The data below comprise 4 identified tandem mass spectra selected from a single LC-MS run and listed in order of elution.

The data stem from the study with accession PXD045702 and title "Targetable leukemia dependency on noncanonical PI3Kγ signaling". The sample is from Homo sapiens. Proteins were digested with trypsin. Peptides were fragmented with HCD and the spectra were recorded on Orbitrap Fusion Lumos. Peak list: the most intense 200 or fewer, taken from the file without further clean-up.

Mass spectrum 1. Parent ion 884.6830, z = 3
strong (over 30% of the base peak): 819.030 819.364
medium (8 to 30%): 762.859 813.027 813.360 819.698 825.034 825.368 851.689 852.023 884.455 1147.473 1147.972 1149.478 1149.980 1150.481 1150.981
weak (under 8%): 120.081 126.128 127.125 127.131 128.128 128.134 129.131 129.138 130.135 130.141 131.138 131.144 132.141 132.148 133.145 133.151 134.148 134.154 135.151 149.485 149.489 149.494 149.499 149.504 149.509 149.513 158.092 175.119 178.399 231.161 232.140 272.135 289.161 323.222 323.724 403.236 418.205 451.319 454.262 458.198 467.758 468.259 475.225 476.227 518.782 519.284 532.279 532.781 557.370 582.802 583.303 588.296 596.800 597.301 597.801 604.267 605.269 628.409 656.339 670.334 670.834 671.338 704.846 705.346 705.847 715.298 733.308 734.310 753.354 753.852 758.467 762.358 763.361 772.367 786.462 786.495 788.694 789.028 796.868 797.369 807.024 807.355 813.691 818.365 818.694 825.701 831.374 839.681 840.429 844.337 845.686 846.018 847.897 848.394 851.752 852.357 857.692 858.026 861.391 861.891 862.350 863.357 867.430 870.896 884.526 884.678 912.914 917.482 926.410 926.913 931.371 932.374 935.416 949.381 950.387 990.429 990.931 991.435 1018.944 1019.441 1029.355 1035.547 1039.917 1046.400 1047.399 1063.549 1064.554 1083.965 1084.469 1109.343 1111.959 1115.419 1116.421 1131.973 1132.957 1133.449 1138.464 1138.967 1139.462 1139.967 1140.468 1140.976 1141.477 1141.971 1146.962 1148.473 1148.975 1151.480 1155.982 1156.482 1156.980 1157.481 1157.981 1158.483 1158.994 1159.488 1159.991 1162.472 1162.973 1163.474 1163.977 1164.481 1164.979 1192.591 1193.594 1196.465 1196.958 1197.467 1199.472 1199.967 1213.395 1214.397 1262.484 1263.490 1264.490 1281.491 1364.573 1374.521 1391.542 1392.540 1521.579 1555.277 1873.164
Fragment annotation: y1 +R = 175.12; y2 +G = 232.14; y3 +G = 289.16; y4 +E = 418.21; y5 +G = 475.23; y6 +E = 604.27; y7 +E = 733.31; y8 +E = 862.35; y9 +S(ph) = 1029.36; b1^2+ +(tmtpro)-R = 231.16; b3^2+ +IA = 323.22; b4^2+ +C(cam) = 403.24; b5^2+ +E = 467.76; b6 +E = 1063.55; b6^2+ = 532.28; b7 +E = 1192.59; b7^2+ = 596.80; b8^2+ +F = 670.33; y1-NH3 = 158.09; y3-NH3 = 272.14; y5-NH3 = 458.20; y7-H2O = 715.30; y8-H2O = 844.34; y9-H3PO4 = 931.37; y10-H3PO4 = 1046.40; y11-H3PO4 = 1213.40; b2-NH3 = 557.37; b3-NH3 = 628.41; b5-NH3 = 917.48; b9-H3PO4^2+ = 704.85; b10-H3PO4^2+ = 762.36; F immonium = 120.08; reporter ion = 126.13; reporter ion = 127.13; reporter ion = 127.13; reporter ion = 128.13; reporter ion = 128.13; reporter ion = 129.13; reporter ion = 129.14; reporter ion = 130.14; reporter ion = 130.14; reporter ion = 131.14; reporter ion = 131.14; reporter ion = 132.14; reporter ion = 132.15; reporter ion = 133.15; reporter ion = 133.15; reporter ion = 134.15; reporter ion = 134.15; reporter ion = 135.15; b3^2+ M+1 = 323.72; b5^2+ M+1 = 468.26; y5 M+1 = 476.23; b6^2+ M+1 = 532.78; b7^2+ M+1 = 597.30; b7^2+ M+2 = 597.80; y6 M+1 = 605.27; b8^2+ M+1 = 670.83; b8^2+ M+2 = 671.34; b9-H3PO4^2+ M+1 = 705.35; b9-H3PO4^2+ M+2 = 705.85; y7 M+1 = 734.31; b10-H3PO4^2+ M+1 = 762.86; b10-H3PO4^2+ M+2 = 763.36; y8 M+1 = 863.36; y9-H3PO4 M+1 = 932.37; y10-H3PO4 M+1 = 1047.40; b6 M+1 = 1064.55; b7 M+1 = 1193.59; y11-H3PO4 M+1 = 1214.40
Proposed sequence: (tmtpro)-RIAC(cam)EEEFS(ph)DS(ph)EEEGEGGR at M+2
Reliability: 0.99
Other contenders: nothing close
Modified residues: a TMTpro tag on the N-terminus, carbamidomethylation on C4, phosphorylation on S9 and phosphorylation on S11; Bonds covered: 16 of 18; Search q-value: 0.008; Protein's organism: Homo sapiens

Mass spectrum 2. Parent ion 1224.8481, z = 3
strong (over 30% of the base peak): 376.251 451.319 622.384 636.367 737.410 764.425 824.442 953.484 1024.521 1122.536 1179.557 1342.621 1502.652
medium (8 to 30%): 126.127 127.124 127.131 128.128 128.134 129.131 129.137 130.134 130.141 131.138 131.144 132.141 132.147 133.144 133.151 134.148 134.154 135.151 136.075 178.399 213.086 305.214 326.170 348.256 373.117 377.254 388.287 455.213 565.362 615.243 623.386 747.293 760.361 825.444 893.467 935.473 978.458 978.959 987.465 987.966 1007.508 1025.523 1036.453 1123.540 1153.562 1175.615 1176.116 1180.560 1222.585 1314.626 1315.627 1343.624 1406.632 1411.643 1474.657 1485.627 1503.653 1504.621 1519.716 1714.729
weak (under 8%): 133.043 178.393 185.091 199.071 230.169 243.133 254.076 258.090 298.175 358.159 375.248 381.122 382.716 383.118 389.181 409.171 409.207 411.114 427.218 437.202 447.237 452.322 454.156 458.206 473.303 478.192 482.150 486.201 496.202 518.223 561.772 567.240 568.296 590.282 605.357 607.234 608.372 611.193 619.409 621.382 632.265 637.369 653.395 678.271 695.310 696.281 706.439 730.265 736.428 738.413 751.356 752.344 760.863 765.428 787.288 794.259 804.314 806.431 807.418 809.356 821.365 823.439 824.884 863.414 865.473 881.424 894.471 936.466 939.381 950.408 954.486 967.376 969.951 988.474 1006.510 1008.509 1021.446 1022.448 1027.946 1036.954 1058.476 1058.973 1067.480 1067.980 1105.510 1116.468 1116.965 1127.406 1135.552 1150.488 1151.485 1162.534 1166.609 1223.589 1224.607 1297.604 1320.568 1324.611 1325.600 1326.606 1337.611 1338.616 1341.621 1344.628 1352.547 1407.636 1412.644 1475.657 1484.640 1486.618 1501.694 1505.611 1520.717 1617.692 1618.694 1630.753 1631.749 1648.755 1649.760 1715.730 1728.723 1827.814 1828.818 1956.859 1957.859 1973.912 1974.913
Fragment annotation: y1 +K(tmtpro) = 451.32; y2 +N = 565.36; y3 +G = 622.38; y4 +D = 737.41; y5 +S = 824.44; y6 +E = 953.48; y7 +A = 1024.52; y8 +E = 1153.56; y9 +S(ph) = 1320.57; b1 +(tmtpro)-A = 376.25; b2 +P = 473.30; b3 +Y = 636.37; b4 +Q = 764.43; b5 +E = 893.47; b6 +N = 1007.51; b7 +D = 1122.54; b8 +G = 1179.56; b9 +Y = 1342.62; b10 +C(cam) = 1502.65; b12 +PD = 1714.73; b13 +L = 1827.81; b14 +E = 1956.86; y3-NH3 = 605.36; y5-H2O = 806.43; y5-NH3 = 807.42; y6-H2O = 935.47; y7-H2O = 1006.51; y8-H2O = 1135.55; y9-H3PO4 = 1222.59; y10-H3PO4 = 1337.61; y11-H3PO4 = 1504.62; y12-H3PO4 = 1617.69; y12-H3PO4^2+ = 809.36; y16-H3PO4^2+ = 1036.45; y17-H3PO4^2+ = 1116.47; b7-NH3 = 1105.51; b8-NH3 = 1162.53; b9-H2O = 1324.61; b9-NH3 = 1325.60; b10-H2O = 1484.64; b10-NH3 = 1485.63; a1 = 348.26; a3 = 608.37; a4 = 736.43; a5 = 865.47; a9 = 1314.63; a10 = 1474.66; internal-PD-CO = 185.09; internal-PD = 213.09; internal-LE = 243.13; internal-C(cam)P = 258.09; internal-PDL = 326.17; internal-DLE = 358.16; internal-C(cam)PD = 373.12; internal-GYC(cam) = 381.12; internal-PYQ = 389.18; internal-PDLE = 455.21; internal-C(cam)PDL = 486.20; internal-PYQE = 518.22; internal-PDLEL = 568.30; internal-PYQEN = 632.27; internal-PYQEND = 747.29; C(cam) immonium = 133.04; Y immonium = 136.08; tag ion = 305.21; reporter ion = 126.13; reporter ion = 127.12; reporter ion = 127.13; reporter ion = 128.13; reporter ion = 128.13; reporter ion = 129.13; reporter ion = 129.14; reporter ion = 130.13; reporter ion = 130.14; reporter ion = 131.14; reporter ion = 131.14; reporter ion = 132.14; reporter ion = 132.15; reporter ion = 133.14; reporter ion = 133.15; reporter ion = 134.15; reporter ion = 134.15; reporter ion = 135.15; b1 M+1 = 377.25; y1 M+1 = 452.32; y3 M+1 = 623.39; b3 M+1 = 637.37; y4 M+1 = 738.41; b4 M+1 = 765.43; y5 M+1 = 825.44; b5 M+1 = 894.47; y6 M+1 = 954.49; b6 M+1 = 1008.51; y7 M+1 = 1025.52; y16-H3PO4^2+ M+1 = 1036.95; y17-H3PO4^2+ M+1 = 1116.97; b7 M+1 = 1123.54; b8 M+1 = 1180.56; y9-H3PO4 M+1 = 1223.59; a9 M+1 = 1315.63; b9-NH3 M+1 = 1326.61; y10-H3PO4 M+1 = 1338.62; b9 M+1 = 1343.62; b9 M+2 = 1344.63; a10 M+1 = 1475.66; b10-NH3 M+1 = 1486.62; b10 M+1 = 1503.65; y11-H3PO4 M+1 = 1505.61; y12-H3PO4 M+1 = 1618.69; b12 M+1 = 1715.73; b13 M+1 = 1828.82; b14 M+1 = 1957.86
Proposed sequence: (tmtpro)-APYQENDGYC(cam)PDLELS(ph)DS(ph)EAESDGNK(tmtpro) at M+1
Reliability: 0.99
Other contenders: nothing close
Modified residues: a TMTpro tag on the N-terminus, carbamidomethylation on C10, phosphorylation on S16, phosphorylation on S18 and a TMTpro tag on K26; Bonds covered: 22 of 25; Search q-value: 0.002; Protein's organism: Homo sapiens

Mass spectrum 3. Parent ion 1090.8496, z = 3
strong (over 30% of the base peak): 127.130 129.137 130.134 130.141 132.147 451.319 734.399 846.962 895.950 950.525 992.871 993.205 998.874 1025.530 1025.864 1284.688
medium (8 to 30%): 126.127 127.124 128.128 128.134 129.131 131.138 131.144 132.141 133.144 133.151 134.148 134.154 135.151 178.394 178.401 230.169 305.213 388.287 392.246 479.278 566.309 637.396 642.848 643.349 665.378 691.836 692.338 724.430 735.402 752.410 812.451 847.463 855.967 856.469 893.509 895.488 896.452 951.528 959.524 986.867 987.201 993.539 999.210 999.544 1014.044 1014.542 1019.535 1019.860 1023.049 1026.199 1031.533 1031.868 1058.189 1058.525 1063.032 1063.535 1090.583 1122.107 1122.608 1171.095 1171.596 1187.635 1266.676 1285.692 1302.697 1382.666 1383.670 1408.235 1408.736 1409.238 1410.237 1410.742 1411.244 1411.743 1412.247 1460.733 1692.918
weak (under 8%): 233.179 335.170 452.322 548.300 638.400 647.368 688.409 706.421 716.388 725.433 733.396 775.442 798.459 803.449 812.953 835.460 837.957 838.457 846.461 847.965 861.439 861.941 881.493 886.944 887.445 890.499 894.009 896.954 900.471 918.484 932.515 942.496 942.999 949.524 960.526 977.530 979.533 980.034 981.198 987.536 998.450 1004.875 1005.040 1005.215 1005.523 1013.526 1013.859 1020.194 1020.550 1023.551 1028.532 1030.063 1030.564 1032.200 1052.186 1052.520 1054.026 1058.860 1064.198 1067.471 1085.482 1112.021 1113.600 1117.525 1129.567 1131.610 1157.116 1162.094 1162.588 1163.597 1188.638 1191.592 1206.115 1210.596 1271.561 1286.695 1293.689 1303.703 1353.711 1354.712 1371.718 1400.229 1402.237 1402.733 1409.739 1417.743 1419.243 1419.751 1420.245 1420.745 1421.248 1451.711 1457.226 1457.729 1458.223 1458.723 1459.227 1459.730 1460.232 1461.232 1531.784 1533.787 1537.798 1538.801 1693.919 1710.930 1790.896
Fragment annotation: y1 +K(tmtpro) = 451.32; y2 +W = 637.40; y3 +S = 724.43; y5 +PE = 950.53; y6 +S(ph) = 1117.53; y9 +PPA = 1382.67; y9^2+ = 691.84; b1 +(tmtpro)-S = 392.25; b2 +S = 479.28; b3 +S = 566.31; b4 +V = 665.38; b10^2+ = 861.44; y3-H2O = 706.42; y4-H2O = 835.46; y5-H2O = 932.52; y8-H3PO4 = 1187.64; y9-H3PO4 = 1284.69; y9-H3PO4^2+ = 642.85; y11-H3PO4^2+ = 942.50; y15-H3PO4^2+ = 1171.10; b3-H2O = 548.30; b4-H2O = 647.37; b5-H3PO4 = 734.40; b7-H3PO4 = 918.48; b7-H2O = 998.45; b8-H3PO4 = 1005.52; b8-H2O = 1085.48; b9-H3PO4 = 1191.59; b9-H2O = 1271.56; b10-H3PO4^2+ = 812.45; b11-H3PO4 = 1790.90; b11-H3PO4^2+ = 895.95; b15-H3PO4^2+ = 1112.02; p-H3PO4^3+ = 1058.19; internal-PSSWK(tmtpro) = 890.50; tag ion = 305.21; reporter ion = 126.13; reporter ion = 127.12; reporter ion = 127.13; reporter ion = 128.13; reporter ion = 128.13; reporter ion = 129.13; reporter ion = 129.14; reporter ion = 130.13; reporter ion = 130.14; reporter ion = 131.14; reporter ion = 131.14; reporter ion = 132.14; reporter ion = 132.15; reporter ion = 133.14; reporter ion = 133.15; reporter ion = 134.15; reporter ion = 134.15; reporter ion = 135.15; y1 M+1 = 452.32; y2 M+1 = 638.40; y9-H3PO4^2+ M+1 = 643.35; y9^2+ M+1 = 692.34; y3 M+1 = 725.43; b5-H3PO4 M+1 = 735.40; b10-H3PO4^2+ M+1 = 812.95; b10^2+ M+1 = 861.94; b11-H3PO4^2+ M+1 = 896.45; b11-H3PO4^2+ M+2 = 896.95; y11-H3PO4^2+ M+1 = 943.00; y5 M+1 = 951.53; p-H3PO4^3+ M+1 = 1058.53; p-H3PO4^3+ M+2 = 1058.86; y15-H3PO4^2+ M+1 = 1171.60; y8-H3PO4 M+1 = 1188.64; y9-H3PO4 M+1 = 1285.69; y9-H3PO4 M+2 = 1286.70; y9 M+1 = 1383.67
Proposed sequence: (tmtpro)-SSSVS(ph)PSSWK(tmtpro)S(ph)PPAS(ph)PESWK(tmtpro)
Reliability: 0.95
Other contenders: nothing close
Modified residues: a TMTpro tag on the N-terminus, phosphorylation on S5, a TMTpro tag on K10, phosphorylation on S11, phosphorylation on S15 and a TMTpro tag on K20; Bonds covered: 11 of 19; Protein's organism: Homo sapiens

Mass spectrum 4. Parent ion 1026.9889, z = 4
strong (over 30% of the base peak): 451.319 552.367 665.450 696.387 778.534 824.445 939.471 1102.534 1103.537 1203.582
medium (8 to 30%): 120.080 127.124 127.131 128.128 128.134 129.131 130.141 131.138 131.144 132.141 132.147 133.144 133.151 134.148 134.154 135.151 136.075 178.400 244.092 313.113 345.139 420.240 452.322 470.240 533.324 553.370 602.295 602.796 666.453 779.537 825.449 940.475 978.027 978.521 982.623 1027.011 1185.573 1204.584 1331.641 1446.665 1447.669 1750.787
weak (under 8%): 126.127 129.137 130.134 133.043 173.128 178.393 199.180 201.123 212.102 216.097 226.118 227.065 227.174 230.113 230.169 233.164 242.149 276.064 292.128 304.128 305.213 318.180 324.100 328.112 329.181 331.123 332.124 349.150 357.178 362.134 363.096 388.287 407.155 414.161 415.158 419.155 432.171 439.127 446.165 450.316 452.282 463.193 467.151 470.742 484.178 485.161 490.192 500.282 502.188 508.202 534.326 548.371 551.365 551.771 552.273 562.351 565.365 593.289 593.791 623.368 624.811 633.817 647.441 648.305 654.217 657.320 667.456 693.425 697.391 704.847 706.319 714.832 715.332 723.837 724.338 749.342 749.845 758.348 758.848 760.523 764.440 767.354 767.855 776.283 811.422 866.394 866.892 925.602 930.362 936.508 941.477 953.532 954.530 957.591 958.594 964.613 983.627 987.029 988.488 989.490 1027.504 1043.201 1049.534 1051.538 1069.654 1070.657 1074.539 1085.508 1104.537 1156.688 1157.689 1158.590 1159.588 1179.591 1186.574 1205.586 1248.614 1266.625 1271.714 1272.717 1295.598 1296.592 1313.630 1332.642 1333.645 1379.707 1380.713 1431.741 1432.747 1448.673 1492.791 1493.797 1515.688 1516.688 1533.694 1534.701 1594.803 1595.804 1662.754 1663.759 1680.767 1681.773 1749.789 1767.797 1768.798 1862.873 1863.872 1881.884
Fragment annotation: y1 +K(tmtpro) = 451.32; y2 +T = 552.37; y3 +L = 665.45; y4 +I = 778.53; y5 +F = 925.60; y6 +G = 982.62; y7 +S = 1069.65; y8 +S = 1156.69; y9 +D = 1271.71; y10 +C(cam) = 1431.74; y11 +Y = 1594.80; b1 +(tmtpro)-D = 420.24; b2 +I = 533.32; b3 +Y = 696.39; b4 +Q = 824.45; b5 +D = 939.47; b6 +Y = 1102.53; b7 +T = 1203.58; b8 +Q = 1331.64; b9 +D = 1446.67; b10 +S = 1533.69; b11 +F = 1680.77; b12 +S = 1767.80; y3-H2O = 647.44; y4-H2O = 760.52; y6-H2O = 964.61; b6-NH3 = 1085.51; b7-H2O = 1185.57; b8-H2O = 1313.63; b10-H2O = 1515.69; b11-H2O = 1662.75; b12-H2O = 1749.79; b12-NH3 = 1750.79; b13-H2O = 1862.87; b13-NH3 = 1863.87; a6 = 1074.54; internal-SI-CO = 173.13; internal-IL-CO = 199.18; internal-SI = 201.12; internal-TQ-H2O = 212.10; internal-SQ = 216.10; internal-IL = 227.17; internal-TQ = 230.11; internal-IQ = 242.15; internal-QD = 244.09; internal-C(cam)D = 276.06; internal-YQ = 292.13; internal-QDS-H2O = 313.11; internal-GFI = 318.18; internal-YC(cam) = 324.10; internal-SIQ = 329.18; internal-QDS = 331.12; internal-TQD = 345.14; internal-IQD = 357.18; internal-C(cam)DS = 363.10; internal-YQD = 407.16; internal-QDGN = 415.16; internal-TQDS = 432.17; internal-YC(cam)D = 439.13; internal-QDYT = 508.20; F immonium = 120.08; C(cam) immonium = 133.04; Y immonium = 136.08; tag ion = 305.21; reporter ion = 126.13; reporter ion = 127.12; reporter ion = 127.13; reporter ion = 128.13; reporter ion = 128.13; reporter ion = 129.13; reporter ion = 129.14; reporter ion = 130.13; reporter ion = 130.14; reporter ion = 131.14; reporter ion = 131.14; reporter ion = 132.14; reporter ion = 132.15; reporter ion = 133.14; reporter ion = 133.15; reporter ion = 134.15; reporter ion = 134.15; reporter ion = 135.15; y1 M+1 = 452.32; b2 M+1 = 534.33; y2 M+1 = 553.37; y3 M+1 = 666.45; y3 M+2 = 667.46; b3 M+1 = 697.39; y4 M+1 = 779.54; b4 M+1 = 825.45; b5 M+1 = 940.48; b5 M+2 = 941.48; y6 M+1 = 983.63; y7 M+1 = 1070.66; b6 M+1 = 1103.54; b6 M+2 = 1104.54; y8 M+1 = 1157.69; b7-H2O M+1 = 1186.57; b7 M+1 = 1204.58; b7 M+2 = 1205.59; y9 M+1 = 1272.72; b8 M+1 = 1332.64; b8 M+2 = 1333.65; y10 M+1 = 1432.75; b9 M+1 = 1447.67; b9 M+2 = 1448.67; b10-H2O M+1 = 1516.69; b10 M+1 = 1534.70; y11 M+1 = 1595.80; b11-H2O M+1 = 1663.76; b11 M+1 = 1681.77; b12 M+1 = 1768.80
Proposed sequence: (tmtpro)-DIYQDYTQDSFSIQDGNSQYC(cam)DSSGFILTK(tmtpro) at M+1
Reliability: 0.95
Other contenders: nothing close
Modified residues: a TMTpro tag on the N-terminus, carbamidomethylation on C21 and a TMTpro tag on K30; Bonds covered: 23 of 29; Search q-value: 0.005; Protein's organism: Homo sapiens